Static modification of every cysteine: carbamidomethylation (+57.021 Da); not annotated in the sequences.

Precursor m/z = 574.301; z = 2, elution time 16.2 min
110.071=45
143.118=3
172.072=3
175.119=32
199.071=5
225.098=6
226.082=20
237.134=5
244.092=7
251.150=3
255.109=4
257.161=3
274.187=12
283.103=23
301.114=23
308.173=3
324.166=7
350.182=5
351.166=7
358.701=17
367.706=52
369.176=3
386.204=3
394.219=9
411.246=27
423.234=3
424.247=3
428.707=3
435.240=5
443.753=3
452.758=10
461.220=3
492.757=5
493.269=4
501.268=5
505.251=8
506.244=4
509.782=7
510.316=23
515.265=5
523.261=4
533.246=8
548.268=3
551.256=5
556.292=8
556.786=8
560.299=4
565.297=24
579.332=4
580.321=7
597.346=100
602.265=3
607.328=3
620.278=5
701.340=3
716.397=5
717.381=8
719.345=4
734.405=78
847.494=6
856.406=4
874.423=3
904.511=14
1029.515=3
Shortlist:
1. ENGLHSVHVR (prob. 0.99)
Modified residues: none; Chemical formula: C48H78N18O15; Bonds covered: 9 of 9; Neutral mass: 1146.587 Da
Fragment assignments:
y1	175.12
y2	274.19
y3	411.25
y4	510.32
y5	597.35
y6	734.41
y6 2+	367.71
y7	847.49
y7 2+	424.25
y8	904.51
y8 2+	452.76
y9 2+	509.78
b2	244.09
b3	301.11
b5	551.26
b8	874.42
y2-NH3	257.16
y3-NH3	394.22
y5-H2O	579.33
y5-NH3	580.32
y6-H2O	716.40
y6-NH3	717.38
y6-H2O 2+	358.70
y8-H2O 2+	443.75
y9-NH3 2+	501.27
b2-H2O	226.08
b3-H2O	283.10
b5-H2O	533.25
b6-H2O	620.28
b7-H2O	719.35
b8-H2O	856.41
b8-H2O 2+	428.71
a5	523.26
parent-H2O 2+	565.30
int NG	172.07
int HS	225.10
int VH	237.13
int LH	251.15
int GLH	308.17
int HSV	324.17
int SVHV	423.23
immonium H	110.07

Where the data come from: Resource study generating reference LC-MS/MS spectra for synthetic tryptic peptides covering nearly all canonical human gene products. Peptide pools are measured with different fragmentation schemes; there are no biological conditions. Sample conditions: run type: standard. Fragmentation mode: HCD. Origin: chemical peptide synthesis.